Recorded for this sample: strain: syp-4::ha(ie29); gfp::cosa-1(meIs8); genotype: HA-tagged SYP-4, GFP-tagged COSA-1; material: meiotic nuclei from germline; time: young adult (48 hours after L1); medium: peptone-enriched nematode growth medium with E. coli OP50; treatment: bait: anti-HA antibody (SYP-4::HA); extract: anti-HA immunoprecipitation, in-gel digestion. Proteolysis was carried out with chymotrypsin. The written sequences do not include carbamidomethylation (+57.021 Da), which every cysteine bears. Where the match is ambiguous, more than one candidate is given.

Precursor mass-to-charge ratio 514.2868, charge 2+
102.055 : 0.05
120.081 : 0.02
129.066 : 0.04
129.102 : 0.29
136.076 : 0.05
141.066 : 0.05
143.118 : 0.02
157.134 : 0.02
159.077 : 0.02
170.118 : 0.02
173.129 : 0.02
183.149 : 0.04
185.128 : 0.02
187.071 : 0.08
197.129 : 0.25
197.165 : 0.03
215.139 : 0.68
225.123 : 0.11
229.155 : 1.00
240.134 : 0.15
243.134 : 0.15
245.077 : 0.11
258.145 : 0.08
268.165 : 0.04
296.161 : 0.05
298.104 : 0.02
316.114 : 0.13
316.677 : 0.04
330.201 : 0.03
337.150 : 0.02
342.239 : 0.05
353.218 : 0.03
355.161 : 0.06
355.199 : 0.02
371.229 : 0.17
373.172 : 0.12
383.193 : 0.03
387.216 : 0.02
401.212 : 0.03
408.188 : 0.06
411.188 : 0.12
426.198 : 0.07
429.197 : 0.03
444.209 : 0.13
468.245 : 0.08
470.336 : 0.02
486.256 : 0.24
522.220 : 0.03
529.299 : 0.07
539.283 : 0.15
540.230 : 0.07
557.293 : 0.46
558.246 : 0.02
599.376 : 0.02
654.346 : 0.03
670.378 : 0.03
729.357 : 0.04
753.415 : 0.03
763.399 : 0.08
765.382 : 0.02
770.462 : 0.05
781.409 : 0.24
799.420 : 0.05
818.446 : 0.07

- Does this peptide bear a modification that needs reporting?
  No modification to report.

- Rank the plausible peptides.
    ELADEKIPL | near certain

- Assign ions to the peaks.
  [(229.155, "y2"), (215.139, "a2"), (486.256, "int DEKI"), (781.409, "b7-H2O"), (371.229, "int EKI"), (240.134, "int EK-H2O"), (243.134, "b2"), (316.114, "int ADE"), (444.209, "int ADEK"), (411.188, "b4-H2O"), (373.172, "int DEK"), (245.077, "int DE"), (225.123, "b2-H2O"), (258.145, "int EK"), (187.071, "int AD"), (540.230, "b5-H2O"), (355.161, "int DEK-H2O"), (342.239, "y3"), (296.161, "b3-H2O"), (102.055, "a1"), (799.420, "b7"), (353.218, "int EKI-H2O"), (429.197, "b4"), (157.134, "int LA-CO"), (298.104, "int ADE-H2O"), (159.077, "int AD-CO"), (470.336, "y4"), (599.376, "y5"), (185.128, "int LA"), (558.246, "b5")]

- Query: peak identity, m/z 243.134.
  That's b2 at m/z 243.134, in other words the first 2 residues (EL), charge 1+.

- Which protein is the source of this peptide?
  Putative uncharacterized protein T27A8.3 (T27A8.3, P50581), residues 103 to 111; the same sequence is also encoded elsewhere (other genes: 2).

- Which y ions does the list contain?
  y2, y3, y4 and y5.